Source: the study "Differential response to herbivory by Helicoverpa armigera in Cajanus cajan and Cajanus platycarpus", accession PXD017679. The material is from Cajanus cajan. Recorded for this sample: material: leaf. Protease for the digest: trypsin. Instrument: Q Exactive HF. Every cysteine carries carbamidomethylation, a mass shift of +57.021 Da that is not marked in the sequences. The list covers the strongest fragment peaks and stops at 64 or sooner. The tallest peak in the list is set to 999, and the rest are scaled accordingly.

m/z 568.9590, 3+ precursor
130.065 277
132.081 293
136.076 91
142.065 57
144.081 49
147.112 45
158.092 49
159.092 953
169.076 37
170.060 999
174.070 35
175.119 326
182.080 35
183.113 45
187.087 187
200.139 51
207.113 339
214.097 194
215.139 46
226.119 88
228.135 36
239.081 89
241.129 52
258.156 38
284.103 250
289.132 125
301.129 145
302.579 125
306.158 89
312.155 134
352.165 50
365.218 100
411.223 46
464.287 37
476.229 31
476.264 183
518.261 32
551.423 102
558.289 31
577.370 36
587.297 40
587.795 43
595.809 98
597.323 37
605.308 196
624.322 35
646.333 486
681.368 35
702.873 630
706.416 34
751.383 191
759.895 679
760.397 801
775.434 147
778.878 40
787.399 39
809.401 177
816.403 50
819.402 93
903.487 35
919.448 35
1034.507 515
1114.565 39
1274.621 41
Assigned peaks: y1 +R 175.12 | y2 +M 306.16 | y4 +AV 476.26 | y5 +E 605.31 | y7 +GF 809.40 | y9 +PQ 1034.51 | y10(2+) +R 595.81 | y11(2+) +T 646.33 | y12(2+) +I 702.87 | y13(2+) +N 759.90 | b2 +WN 301.13 | y1-NH3 158.09 | y2-NH3 289.13 | y5-H2O 587.30 | y8-H2O 919.45 | y11-NH3 1274.62 | b2-NH3 284.10 | b6-NH3 751.38 | int(NI-CO) 200.14 | int(IT) 215.14 | int(PQ) 226.12 | int(NI) 228.14 | int(TR) 258.16 | imm(W) 159.09 | y13(2+)+i 760.40
Leading candidate: WNITRPQGFEAVMR
Reliability: secure
PTMs: none
Calculated mass: 1703.8566 Da
Precursor mass error: -0.8 ppm
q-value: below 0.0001
Protein match: Protein transport protein Sec24-like At4g32640 family (KK1_008356, A0A151TQ51)
Residues: 749-762
Protein's organism: Cajanus cajan
Measured neutral mass: 1703.855 Da
Order not shown by the fragments: P6-Q7, G8-F9, A11-V12